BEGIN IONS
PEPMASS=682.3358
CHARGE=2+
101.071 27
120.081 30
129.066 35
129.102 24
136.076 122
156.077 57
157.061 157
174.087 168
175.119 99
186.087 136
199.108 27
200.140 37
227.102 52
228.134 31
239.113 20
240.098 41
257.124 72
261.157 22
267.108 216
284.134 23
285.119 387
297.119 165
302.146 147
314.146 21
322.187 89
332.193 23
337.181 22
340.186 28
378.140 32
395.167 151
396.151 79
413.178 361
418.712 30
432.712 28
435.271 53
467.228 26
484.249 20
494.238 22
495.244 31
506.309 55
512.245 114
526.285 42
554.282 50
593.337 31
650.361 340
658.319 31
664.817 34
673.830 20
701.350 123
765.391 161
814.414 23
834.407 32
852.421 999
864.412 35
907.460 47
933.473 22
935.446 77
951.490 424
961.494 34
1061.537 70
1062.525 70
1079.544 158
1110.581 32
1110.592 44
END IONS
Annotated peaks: 175.119 (y1), 322.187 (y2), 435.271 (y3), 506.309 (y4), 593.337 (y5), 650.361 (y6), 765.391 (y7), 852.421 (y8), 951.490 (y9), 1079.544 (y10), 157.061 (b2), 285.119 (b3), 413.178 (b4), 512.245 (b5), 834.407 (y8-H2O), 933.473 (y9-H2O), 1061.537 (y10-H2O), 1062.525 (y10-NH3), 267.108 (b3-H2O), 395.167 (b4-H2O), 396.151 (b4-NH3), 494.238 (b5-H2O), 129.066 (a2), 257.124 (a3), 484.249 (a5), 186.087 (internal GQ), 200.140 (internal QV-CO), 228.134 (internal QV), 314.146 (internal GQQ), 101.071 (Q immonium), 120.081 (F immonium)
Best match: [Formyl]-AGQQVSDGSALFR (moderate)
Measured neutral mass: 1362.657 Da

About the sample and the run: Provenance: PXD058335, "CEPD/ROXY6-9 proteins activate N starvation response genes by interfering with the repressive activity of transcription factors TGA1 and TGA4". Taxonomy: Arabidopsis thaliana. Conditions of this sample: strain: Col-0; material: root; treatment: biotin 150 µM, 1 h; extract: streptavidin pull-down of biotinylated proteins. Proteins were subjected to digestion with trypsin. The mass spectrometer used for acquisition was Q Exactive HF. Processing: isotope clusters collapsed and converted to charge 1; other peaks left as measured.